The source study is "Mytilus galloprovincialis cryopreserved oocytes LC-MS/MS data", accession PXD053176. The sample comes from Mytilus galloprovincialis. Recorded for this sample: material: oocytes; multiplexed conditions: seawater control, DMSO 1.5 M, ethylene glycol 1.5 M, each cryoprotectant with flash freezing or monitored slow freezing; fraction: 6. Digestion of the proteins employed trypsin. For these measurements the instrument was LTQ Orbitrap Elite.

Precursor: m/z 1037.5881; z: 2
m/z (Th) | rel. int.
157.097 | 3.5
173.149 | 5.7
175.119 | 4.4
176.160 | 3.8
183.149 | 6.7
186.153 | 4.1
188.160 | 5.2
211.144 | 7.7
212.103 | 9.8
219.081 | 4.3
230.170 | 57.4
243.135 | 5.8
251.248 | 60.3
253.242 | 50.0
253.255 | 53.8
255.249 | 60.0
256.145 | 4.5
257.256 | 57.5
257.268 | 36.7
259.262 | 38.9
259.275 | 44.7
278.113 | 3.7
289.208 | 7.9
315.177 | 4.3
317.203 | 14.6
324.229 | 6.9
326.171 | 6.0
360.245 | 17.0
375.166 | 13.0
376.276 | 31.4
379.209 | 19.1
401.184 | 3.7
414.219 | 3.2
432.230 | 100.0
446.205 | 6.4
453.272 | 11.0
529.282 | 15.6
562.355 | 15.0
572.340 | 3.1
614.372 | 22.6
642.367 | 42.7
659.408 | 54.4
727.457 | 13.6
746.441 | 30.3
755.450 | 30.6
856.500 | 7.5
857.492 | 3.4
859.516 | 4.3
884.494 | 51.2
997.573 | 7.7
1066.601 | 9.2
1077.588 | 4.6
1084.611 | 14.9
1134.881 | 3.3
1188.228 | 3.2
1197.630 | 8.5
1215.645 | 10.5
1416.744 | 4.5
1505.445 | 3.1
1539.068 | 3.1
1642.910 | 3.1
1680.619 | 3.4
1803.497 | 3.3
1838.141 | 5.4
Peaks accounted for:
| m/z | ion |
|---|---|
| 376.276 | y1 +K[TMT6plex] |
| 562.355 | y2 +W |
| 659.408 | y3 +P |
| 746.441 | y4 +S |
| 859.516 | y5 +I |
| 1077.588 | y7 +SM |
| 317.203 | b1 +[TMT6plex]-S |
| 432.230 | b2 +D |
| 529.282 | b3 +P |
| 642.367 | b4 +L |
| 755.450 | b5 +L |
| 884.494 | b6 +E |
| 997.573 | b7 +I |
| 1084.611 | b8 +S |
| 1215.645 | b9 +M |
| 414.219 | b2-18 |
| 1066.601 | b8-18 |
| 1197.630 | b9-18 |
| 289.208 | a1 |
| 614.372 | a4 |
| 727.457 | a5 |
| 856.500 | a6 |
| 324.229 | internal-PLL |
| 326.171 | internal-DPL |
| 453.272 | internal-PLLE |
| 230.170 | whole tag |
Potential peptides:
1. [TMT6plex]-SDPLLEISMISPWK[TMT6plex] | 0.99
Elemental formula: C90[13C]8H158N18[15N]2O26S; Calculated monoisotopic mass: 2073.1586 Da; Precursor error: +1.5 ppm; Explained intensity: 50%; Precursor neutral mass: 2073.162 Da